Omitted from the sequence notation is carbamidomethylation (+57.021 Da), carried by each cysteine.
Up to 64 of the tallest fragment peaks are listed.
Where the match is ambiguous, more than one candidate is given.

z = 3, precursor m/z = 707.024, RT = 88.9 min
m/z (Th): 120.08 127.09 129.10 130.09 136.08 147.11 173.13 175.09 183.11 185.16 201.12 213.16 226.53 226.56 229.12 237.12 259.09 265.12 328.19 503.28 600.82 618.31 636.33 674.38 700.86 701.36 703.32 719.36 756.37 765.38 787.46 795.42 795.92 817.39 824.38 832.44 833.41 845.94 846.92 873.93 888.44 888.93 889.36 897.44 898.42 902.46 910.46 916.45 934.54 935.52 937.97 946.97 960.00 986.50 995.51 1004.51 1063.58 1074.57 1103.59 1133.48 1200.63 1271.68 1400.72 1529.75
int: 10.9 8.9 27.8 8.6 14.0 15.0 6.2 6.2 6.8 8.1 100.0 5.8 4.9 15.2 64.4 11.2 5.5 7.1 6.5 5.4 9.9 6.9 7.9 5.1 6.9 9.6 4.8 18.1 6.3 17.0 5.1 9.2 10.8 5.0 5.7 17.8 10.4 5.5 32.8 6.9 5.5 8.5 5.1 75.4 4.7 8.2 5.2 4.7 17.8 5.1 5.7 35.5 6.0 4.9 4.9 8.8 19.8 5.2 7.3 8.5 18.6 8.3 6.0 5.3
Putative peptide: IVQSCTQVEEILTDVEGAK (0.99)
PTMs: only the fixed ones
Monoisotopic mass: 2118.0515 Da
Matched intensity: 28%
Bonds covered: 9 of 18
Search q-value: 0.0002
Source protein: Metal-dependent hydrolase related to alanyl-tRNA synthetase HxxxH domain protein (Ferpe_0979, H9UC46)
Organism: Fervidobacterium pennivorans
Order taken from the database: I1-V2, Q3-Q7, E10-I11, V15-A18
Matched peaks: y2-NH3 201.12; y1-H2O 129.10; y7 719.36; y8 832.44; y1 147.11; y1-NH3 130.09; a2 185.16; y6 618.31; b12 1400.72; b2 213.16; y5 503.28; y10 1074.57; b7 817.39; b8 916.45

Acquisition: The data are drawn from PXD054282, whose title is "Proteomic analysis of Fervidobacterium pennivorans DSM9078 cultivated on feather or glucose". Species of origin: Fervidobacterium pennivorans DSM 9078. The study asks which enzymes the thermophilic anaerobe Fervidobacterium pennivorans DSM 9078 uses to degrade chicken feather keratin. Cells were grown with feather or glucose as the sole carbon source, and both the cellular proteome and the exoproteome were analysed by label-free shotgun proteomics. The enzyme used for digestion was trypsin. Spectra were acquired on Orbitrap Exploris 480.